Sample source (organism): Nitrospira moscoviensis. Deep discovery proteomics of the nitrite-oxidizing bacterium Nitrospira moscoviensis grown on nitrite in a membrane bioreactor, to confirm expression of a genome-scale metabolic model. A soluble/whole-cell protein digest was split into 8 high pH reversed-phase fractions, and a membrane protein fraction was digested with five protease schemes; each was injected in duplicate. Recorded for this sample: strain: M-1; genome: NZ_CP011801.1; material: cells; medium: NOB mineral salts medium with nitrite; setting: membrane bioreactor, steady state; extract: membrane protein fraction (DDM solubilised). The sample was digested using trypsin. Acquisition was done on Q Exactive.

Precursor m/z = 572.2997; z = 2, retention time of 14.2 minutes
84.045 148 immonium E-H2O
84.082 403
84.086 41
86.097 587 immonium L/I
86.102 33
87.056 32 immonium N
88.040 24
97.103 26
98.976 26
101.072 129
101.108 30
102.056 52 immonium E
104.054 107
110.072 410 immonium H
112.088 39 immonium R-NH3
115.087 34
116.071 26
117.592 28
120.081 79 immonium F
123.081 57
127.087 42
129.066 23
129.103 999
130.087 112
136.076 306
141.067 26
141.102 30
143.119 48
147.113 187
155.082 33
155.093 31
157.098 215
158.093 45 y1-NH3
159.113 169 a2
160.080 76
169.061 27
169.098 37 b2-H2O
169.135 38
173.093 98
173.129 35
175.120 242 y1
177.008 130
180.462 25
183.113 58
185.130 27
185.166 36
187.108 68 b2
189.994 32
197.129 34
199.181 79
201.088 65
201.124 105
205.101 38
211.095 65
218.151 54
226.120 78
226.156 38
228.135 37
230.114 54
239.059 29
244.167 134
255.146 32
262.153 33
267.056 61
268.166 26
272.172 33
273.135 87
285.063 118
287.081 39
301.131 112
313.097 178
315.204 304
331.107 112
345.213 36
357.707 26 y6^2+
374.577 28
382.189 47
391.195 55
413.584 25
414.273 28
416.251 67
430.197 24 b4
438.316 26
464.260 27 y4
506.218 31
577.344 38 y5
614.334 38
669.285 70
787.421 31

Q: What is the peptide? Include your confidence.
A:
- SVENHLAFAR (fairly confident, 90%)